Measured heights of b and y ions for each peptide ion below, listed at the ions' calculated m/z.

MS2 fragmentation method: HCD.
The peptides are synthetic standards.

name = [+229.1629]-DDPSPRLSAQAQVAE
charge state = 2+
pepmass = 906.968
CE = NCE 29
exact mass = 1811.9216
mass/charge	Height	Annotation
148.060	20	y1
219.098	30	y2
318.166	10	y3
345.197	130	b1
460.224	1000	b2
644.309	20	b4
648.841	30	b10^2+
684.359	30	b11^2+
748.389	280	b12^2+
797.923	170	b13^2+
833.442	120	b14^2+
1353.712	210	y13
1468.739	10	y14

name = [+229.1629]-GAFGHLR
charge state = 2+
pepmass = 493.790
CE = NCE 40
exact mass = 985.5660
mass/charge	Height	Annotation
175.119	1000	y1
287.192	80	b1
288.203	90	y2
350.192	130	b5^2+
350.698	50	y6^2+
358.229	190	b2
425.262	30	y3
482.283	50	y4
505.297	270	b3
562.319	780	b4
629.352	60	y5
699.378	180	b5
700.389	90	y6

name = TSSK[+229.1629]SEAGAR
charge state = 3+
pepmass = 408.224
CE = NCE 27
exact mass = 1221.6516
mass/charge	Height	Annotation
175.119	40	y1
189.087	190	b2
303.178	110	y3
317.192	40	b4^2+
360.708	20	b5^2+
374.215	470	y4
425.229	20	b6^2+
474.277	230	y7^2+
503.257	130	y5
517.793	1000	y8^2+
561.309	260	y9^2+
590.289	340	y6
633.377	20	b4